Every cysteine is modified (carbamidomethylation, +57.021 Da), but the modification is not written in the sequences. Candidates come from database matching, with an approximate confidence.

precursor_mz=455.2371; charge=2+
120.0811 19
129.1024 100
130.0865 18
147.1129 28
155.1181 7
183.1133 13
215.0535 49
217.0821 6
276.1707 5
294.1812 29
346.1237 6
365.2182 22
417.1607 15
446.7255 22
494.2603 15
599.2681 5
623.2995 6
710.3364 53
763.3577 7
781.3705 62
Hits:
1. KASEEAFK	0.99
PTMs: none | Elemental formula: C40H64N10O14 | Calculated mass: 908.4603 Da | Protein: Quinone-reactive Ni/Fe-hydrogenase large chain (NAMH_0575, B9L8N3) | Residues: 130-137 | Precursor neutral mass: 908.460 Da | Order not fixed by the main ion series: none
Peak labels:
* 120.0811 = imm(F)
* 129.1024 = y(1)-H2O
* 130.0865 = y(1)-NH3
* 147.1129 = y(1)
* 183.1133 = b(2)-NH3
* 217.0821 = int SE
* 276.1707 = y(2)-H2O
* 294.1812 = y(2)
* 346.1237 = int SEE
* 365.2182 = y(3)
* 417.1607 = int ASEE
* 446.7255 = precursor-NH3 2+
* 494.2603 = y(4)
* 599.2681 = b(6)-NH3
* 623.2995 = y(5)
* 710.3364 = y(6)
* 763.3577 = b(7)
* 781.3705 = y(7)

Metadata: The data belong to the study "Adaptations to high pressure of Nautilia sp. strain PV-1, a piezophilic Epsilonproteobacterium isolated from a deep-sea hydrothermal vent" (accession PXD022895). The sample was prepared from Nautilia sp. PV-1. Sample details: strain: PV-1; material: cells; genome: NZ_CP026530. The peptides result from digestion with trypsin. Mass spectrometer: Q Exactive HF.